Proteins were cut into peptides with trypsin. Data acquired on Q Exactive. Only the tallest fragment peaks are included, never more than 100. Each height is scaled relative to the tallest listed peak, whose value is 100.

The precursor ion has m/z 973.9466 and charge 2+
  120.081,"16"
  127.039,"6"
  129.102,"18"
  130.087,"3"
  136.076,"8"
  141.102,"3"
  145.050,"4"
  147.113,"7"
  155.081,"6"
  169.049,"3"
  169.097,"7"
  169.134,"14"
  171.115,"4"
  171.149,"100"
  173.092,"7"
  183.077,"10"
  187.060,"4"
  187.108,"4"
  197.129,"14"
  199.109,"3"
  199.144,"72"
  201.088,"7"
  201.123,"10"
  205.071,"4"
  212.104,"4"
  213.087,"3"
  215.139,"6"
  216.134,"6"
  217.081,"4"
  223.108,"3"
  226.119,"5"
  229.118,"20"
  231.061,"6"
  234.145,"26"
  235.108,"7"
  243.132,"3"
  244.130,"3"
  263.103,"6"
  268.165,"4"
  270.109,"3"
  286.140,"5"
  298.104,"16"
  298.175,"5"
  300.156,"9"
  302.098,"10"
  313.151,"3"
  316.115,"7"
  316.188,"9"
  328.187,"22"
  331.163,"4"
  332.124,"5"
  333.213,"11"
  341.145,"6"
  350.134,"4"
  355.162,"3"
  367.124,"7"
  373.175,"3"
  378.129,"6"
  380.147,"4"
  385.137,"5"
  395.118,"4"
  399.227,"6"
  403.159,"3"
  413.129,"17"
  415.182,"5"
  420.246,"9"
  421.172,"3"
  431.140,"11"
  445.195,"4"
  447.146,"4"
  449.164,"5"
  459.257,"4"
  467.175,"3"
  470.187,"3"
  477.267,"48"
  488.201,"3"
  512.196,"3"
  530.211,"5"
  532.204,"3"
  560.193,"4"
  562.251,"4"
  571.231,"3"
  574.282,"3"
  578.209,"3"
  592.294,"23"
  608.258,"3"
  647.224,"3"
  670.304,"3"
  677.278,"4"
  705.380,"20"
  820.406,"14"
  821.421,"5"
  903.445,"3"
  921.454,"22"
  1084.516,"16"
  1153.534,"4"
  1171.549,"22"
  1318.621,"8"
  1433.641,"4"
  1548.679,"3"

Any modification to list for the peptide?
No, nothing to report.

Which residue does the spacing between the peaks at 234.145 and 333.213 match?
The spacing of 99.068 matches valine (V), whose residue mass is 99.068.

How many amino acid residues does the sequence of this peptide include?
Peptide length = 18 residues.

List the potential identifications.
VVEADDFSYTDLDGSVSK
Assignment confidence: high
Alternative assignments: -

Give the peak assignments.
a2+ 171.15
b2+ 199.14
y5+ 477.27
y2+ 234.15
y6+ 592.29
b3+ 328.19
y9+ 921.45
y11+ 1171.55
int VE 229.12
y7+ 705.38
y1-H2O+ 129.10
y10+ 1084.52
F immonium 120.08
int EAD-H2O 298.10
y8+ 820.41
int EADD 431.14
y3+ 333.21
int EA-H2O 183.08
int ADD 302.10
int VE-CO 201.12
y3-NH3+ 316.19
int VEA 300.16
y4+ 420.25
Y immonium 136.08
y12+ 1318.62
int EA 201.09
int EAD 316.12
int SV-H2O 169.10
int EA-CO 173.09
int FS 235.11
y1+ 147.11
y2-H2O+ 216.13
int DD 231.06
int DF 263.10
b4+ 399.23
int DDF 378.13
int GSV-H2O 226.12
int LDG 286.14
int DFS-H2O 332.12
int VEAD 415.18
int SV 187.11
y13+ 1433.64
int YTD 380.15
int TDLD 445.20
y11-H2O+ 1153.53
y5-H2O+ 459.26
int GSVS 331.16
int DFS 350.13
int TD 217.08
y1-NH3+ 130.09
y14+ 1548.68
int SYTD 467.18
y9-H2O+ 903.45
int LDGS 373.18
int GSV 244.13
y6-H2O+ 574.28

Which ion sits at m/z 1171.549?
The identity of the m/z 1171.549 peak is y11+: the last 11 residues (SYTDLDGSVSK), charge 1+.

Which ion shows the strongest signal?
m/z: 171.149 | Ion: a2+ | Description: the first 2 residues (VV), charge 1+, minus CO

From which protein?
Phosphoglucomutase (AA0117_g12174, A0A177DAP4, Alternaria alternata), residues 461 to 478.